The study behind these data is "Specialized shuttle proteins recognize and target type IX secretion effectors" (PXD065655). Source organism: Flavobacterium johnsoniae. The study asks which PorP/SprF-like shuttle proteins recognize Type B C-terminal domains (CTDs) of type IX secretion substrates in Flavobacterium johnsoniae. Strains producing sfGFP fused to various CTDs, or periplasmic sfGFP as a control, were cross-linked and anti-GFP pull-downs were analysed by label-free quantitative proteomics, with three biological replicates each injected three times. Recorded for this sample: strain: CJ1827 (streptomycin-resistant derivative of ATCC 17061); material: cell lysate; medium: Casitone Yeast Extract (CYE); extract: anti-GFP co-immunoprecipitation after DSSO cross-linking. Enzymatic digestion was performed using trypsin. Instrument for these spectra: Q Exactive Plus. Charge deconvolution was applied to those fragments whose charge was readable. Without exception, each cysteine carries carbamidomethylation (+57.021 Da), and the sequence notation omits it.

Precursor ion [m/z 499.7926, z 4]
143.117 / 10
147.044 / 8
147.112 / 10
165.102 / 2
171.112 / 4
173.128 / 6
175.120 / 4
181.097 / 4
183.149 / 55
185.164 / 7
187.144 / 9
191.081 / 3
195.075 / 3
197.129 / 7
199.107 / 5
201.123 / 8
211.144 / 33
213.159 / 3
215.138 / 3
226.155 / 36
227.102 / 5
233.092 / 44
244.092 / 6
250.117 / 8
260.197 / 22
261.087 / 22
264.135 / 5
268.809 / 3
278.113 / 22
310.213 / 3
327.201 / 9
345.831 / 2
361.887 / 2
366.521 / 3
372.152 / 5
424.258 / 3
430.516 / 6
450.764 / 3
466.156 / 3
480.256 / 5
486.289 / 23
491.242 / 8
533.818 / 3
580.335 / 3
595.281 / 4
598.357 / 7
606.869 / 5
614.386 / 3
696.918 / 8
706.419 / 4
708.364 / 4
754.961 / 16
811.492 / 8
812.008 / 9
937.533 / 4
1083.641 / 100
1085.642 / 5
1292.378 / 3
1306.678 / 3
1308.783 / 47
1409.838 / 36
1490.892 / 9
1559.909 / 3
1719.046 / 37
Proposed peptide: YNPLVTPKPGTTLKPELK (99%)
PTMs: none
Monoisotopic mass: 1995.1405 Da
Precursor error: +0.4 ppm
Intensity explained: 78%
Backbone bonds with an ion: 10 of 17
From protein: TonB-linked outer membrane protein, SusC/RagA family (SAMN05444388_10228, A0A1M5IBV6)
Species: Flavobacterium johnsoniae
Residues the ladder does not order: Y1-N2, P7-K8, P9-L13, P15-E16
Annotation:
y1	147.112
int(TP-CO)	171.112
int(VT-CO)	173.128
int(TP-H2O)	181.097
int(PL-CO)	183.149
int(LV-CO)	185.164
int(TL-CO)	187.144
int(TL-H2O)	197.129
int(TP)	199.107
int(VT)	201.123
int(PL)	211.144
int(LV)	213.159
int(TL)	215.138
int(PK)	226.155
int(PE)	227.102
a2	250.117
y2	260.197
b2-NH3	261.087
b2	278.113
int(PLV)	310.213
int(TPK)	327.201
y10+++	361.887
int(NPLV)	424.258
y16++++	430.516
y4	486.289
y10-NH3++	533.818
int(PGTTLK)	598.357
y5	614.386
y13-NH3++	696.918
y14++	754.961
y15++	811.492
y10	1083.641
y12	1308.783
y13	1409.838
y14-H2O	1490.892
y16	1719.046